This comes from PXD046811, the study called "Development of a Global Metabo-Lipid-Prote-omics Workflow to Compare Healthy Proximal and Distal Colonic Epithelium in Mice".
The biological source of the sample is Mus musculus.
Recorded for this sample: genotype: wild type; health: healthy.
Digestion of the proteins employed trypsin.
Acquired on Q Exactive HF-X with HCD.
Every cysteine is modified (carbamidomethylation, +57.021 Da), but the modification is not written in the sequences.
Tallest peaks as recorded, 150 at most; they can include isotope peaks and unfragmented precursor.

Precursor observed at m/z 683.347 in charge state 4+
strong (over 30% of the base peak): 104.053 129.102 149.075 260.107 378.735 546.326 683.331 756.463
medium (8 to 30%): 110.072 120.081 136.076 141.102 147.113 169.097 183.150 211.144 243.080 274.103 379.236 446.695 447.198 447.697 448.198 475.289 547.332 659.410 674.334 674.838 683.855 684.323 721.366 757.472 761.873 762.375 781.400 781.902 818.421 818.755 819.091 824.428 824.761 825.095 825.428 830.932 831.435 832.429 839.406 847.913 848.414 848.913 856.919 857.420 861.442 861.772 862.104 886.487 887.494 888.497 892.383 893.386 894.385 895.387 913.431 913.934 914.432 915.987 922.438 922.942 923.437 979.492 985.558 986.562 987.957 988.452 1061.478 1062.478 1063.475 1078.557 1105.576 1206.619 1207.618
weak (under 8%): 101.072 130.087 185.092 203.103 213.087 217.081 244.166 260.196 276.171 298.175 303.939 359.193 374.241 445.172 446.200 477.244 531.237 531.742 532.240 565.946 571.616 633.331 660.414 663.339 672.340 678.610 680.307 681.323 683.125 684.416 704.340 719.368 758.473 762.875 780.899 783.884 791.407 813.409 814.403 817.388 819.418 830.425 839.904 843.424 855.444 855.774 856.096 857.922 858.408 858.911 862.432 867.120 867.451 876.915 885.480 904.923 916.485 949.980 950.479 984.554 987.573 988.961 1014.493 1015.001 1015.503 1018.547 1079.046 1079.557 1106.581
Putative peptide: MQTTIKENVDNLHTSMMPLATNLK 99%
Modified residues: none
Elemental formula: C115H196N32O38S3
Monoisotopic mass: 2729.3550 Da
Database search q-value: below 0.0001
Protein: Apolipoprotein A-IV (Apoa4, P06728)
Residues: 164-187
Taxon: Mus musculus
Measured neutral mass: 2729.359 Da
Stretches of unproven order: T3-I5, N8-V9, D10-L12
Labelled peaks: 101.072 immonium Q; 104.053 immonium M; 110.072 immonium H; 129.102 y1-H2O; 130.087 y1-NH3; 147.113 y1; 183.150 internal-PL-CO; 185.092 internal-TT-H2O; 203.103 internal-TT; 211.144 internal-PL; 243.080 b2-NH3; 260.107 b2; 260.196 y2; 374.241 y3; 378.735 y7(2+); 379.236 y7(2+) 13C; 445.172 b4-NH3; 475.289 y4; 546.326 y5; 547.332 y5 13C; 571.616 b15(3+); 659.410 y6; 660.414 y6 13C; 663.339 y12-H2O(2+); 672.340 y12(2+); 719.368 y19(3+); 756.463 y7; 757.472 y7 13C; 758.473 y7 13C2; 813.409 b14(2+); 824.428 y22(3+); 824.761 y22(3+) 13C; 825.095 y22(3+) 13C2; 825.428 y22(3+) 13C3; 832.429 b7; 843.424 y15(2+); 847.913 b15-H2O(2+); 848.414 b15-H2O(2+) 13C; 848.913 b15-H2O(2+) 13C2; 856.919 b15(2+); 857.420 b15(2+) 13C; 857.922 b15(2+) 13C2; 867.120 y23(3+); 867.451 y23(3+) 13C; 887.494 y8; 888.497 y8 13C; 913.431 b16-H2O(2+); 913.934 b16-H2O(2+) 13C; 914.432 b16-H2O(2+) 13C2; 922.438 b16(2+); 922.942 b16(2+) 13C; 923.437 b16(2+) 13C2; 949.980 y17(2+); 950.479 y17(2+) 13C; 987.957 b17(2+); 988.452 b17(2+) 13C; 988.961 b17(2+) 13C2; 1014.493 y18(2+); 1015.001 y18(2+) 13C; 1015.503 y18(2+) 13C2; 1018.547 y9; 1078.557 y19(2+); 1105.576 y10; 1106.581 y10 13C; 1206.619 y11; 1207.618 y11 13C
Apparently also in the isolation window: KGFIGPGIDVPAPDMSTGER (3+), giving 680.307 y6; 885.480 b9; 892.383 y8; 984.554 b10